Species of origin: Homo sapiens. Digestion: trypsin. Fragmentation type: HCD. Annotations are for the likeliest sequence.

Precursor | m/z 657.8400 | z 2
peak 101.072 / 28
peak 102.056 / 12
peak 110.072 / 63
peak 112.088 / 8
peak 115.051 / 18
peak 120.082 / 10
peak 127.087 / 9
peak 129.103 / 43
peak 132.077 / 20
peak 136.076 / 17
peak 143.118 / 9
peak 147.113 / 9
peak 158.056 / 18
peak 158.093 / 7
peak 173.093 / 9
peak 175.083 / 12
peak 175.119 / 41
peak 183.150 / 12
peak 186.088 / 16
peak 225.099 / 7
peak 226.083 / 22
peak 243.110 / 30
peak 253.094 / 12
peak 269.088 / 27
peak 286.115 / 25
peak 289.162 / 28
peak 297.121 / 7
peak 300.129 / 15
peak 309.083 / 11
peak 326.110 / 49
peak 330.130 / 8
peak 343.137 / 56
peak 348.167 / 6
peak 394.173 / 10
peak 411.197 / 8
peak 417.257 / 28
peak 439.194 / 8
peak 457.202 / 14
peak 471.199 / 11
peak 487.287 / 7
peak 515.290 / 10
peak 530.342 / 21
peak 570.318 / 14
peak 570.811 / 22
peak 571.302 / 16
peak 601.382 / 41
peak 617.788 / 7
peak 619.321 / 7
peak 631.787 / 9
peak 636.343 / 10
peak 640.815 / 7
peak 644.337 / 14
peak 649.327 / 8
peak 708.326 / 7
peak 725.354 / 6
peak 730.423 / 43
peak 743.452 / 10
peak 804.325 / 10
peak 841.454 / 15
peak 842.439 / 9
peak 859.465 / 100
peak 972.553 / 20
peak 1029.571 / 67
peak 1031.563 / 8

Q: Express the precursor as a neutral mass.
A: 1313.665 Da, which is the difference m/z − 1.00728 multiplied by 2.

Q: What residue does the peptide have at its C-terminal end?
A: Arginine, written R.

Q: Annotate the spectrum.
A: 175.12 y1, 289.16 y2, 417.26 y3, 530.34 y4, 601.38 y5, 730.42 y6, 859.47 y7, 972.55 y8, 1029.57 y9, 515.29 y9^2, 158.06 b1, 286.12 b2, 343.14 b3, 158.09 y1-17, 841.45 y7-18, 842.44 y7-17, 570.32 y10-18^2, 570.81 y10-17^2, 269.09 b2-17, 326.11 b3-17, 439.19 b4-17, 649.33 prec-17^2, 186.09 int(QG), 330.13 int(EEA), 101.07 imm. Q, 102.06 imm. E, 112.09 imm. R-17

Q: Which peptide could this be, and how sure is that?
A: [+43.0058]-NQGIEEALKNR [0.99]

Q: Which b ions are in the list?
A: b1, b2 and b3.

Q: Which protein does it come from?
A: Vinculin (VCL, P18206), residues 220 to 230.

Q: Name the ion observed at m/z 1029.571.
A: m/z: 1029.571 | Ion: y9 | Description: the last 9 residues (GIEEALKNR), charge 1+